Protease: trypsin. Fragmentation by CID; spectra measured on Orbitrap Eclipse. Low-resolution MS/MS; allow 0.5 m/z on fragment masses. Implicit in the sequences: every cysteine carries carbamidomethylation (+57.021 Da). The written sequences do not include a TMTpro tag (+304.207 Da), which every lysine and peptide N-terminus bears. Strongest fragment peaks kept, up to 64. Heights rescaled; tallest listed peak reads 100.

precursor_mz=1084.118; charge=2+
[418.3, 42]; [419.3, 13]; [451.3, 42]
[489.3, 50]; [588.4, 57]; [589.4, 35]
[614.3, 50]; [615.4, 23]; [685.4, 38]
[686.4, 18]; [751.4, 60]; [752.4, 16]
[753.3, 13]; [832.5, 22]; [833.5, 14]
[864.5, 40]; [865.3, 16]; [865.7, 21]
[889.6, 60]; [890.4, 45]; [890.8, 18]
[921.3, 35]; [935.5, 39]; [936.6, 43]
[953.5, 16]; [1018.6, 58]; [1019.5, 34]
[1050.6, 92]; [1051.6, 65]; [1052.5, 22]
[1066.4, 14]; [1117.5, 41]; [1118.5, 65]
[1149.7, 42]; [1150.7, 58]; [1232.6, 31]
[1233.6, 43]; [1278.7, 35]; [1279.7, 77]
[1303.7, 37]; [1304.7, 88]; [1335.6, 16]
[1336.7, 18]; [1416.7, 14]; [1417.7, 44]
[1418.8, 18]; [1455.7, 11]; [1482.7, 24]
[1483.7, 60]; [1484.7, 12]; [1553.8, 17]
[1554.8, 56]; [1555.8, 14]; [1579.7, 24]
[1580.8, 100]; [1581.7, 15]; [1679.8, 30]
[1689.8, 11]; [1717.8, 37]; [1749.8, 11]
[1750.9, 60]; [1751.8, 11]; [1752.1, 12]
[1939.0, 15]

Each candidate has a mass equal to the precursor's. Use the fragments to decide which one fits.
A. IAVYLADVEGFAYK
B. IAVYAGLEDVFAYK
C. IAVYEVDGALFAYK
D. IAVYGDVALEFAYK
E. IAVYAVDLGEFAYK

A.

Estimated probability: 99%
Fragment ions: 451.3: y1 +K | 614.3: y2 +Y | 685.4: y3 +A | 832.5: y4 +F | 889.6: y5 +G | 1018.6: y6 +E | 1117.5: y7 +V | 1232.6: y8 +D | 1303.7: y9 +A | 1416.7: y10 +L | 1579.7: y11 +Y | 1749.8: y13 +AV | 418.3: b1 +I | 489.3: b2 +A | 588.4: b3 +V | 751.4: b4 +Y | 864.5: b5 +L | 935.5: b6 +A | 1050.6: b7 +D | 1149.7: b8 +V | 1278.7: b9 +E | 1482.7: b11 +GF | 1553.8: b12 +A | 419.3: b1+i | 615.4: y2+i | 686.4: y3+i | 752.4: b4+i | 833.5: y4+i | 1019.5: y6+i | 1051.6: b7+i